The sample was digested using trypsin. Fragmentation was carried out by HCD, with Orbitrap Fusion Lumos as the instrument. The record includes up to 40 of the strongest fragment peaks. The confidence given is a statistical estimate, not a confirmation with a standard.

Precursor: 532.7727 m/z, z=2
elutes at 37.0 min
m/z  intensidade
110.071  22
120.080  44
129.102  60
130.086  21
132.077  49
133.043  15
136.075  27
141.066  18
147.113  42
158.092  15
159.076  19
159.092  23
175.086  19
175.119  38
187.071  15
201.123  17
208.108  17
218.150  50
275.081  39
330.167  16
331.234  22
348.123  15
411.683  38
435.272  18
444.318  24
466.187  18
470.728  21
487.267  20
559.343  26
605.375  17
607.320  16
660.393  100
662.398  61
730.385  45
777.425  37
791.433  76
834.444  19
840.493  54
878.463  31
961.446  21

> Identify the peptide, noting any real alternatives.
#1 ADTDGGLIFR (firm, 99%)

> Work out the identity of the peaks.
120.080 -> imm F; 158.092 -> y1-NH3+; 159.076 -> a2+; 175.119 -> y1+; 187.071 -> b2+; 435.272 -> y3+; 605.375 -> y5+; 662.398 -> y6+; 777.425 -> y7+; 878.463 -> y8+
Probable second peptide in the scan: NC(cam)MTDLLAK, charge 2, m/z 533.26; its peaks: 147.113 -> y1+; 218.150 -> y2+; 275.081 -> b2+; 331.234 -> y3+; 444.318 -> y4+; 559.343 -> y5+; 660.393 -> y6+; 791.433 -> y7+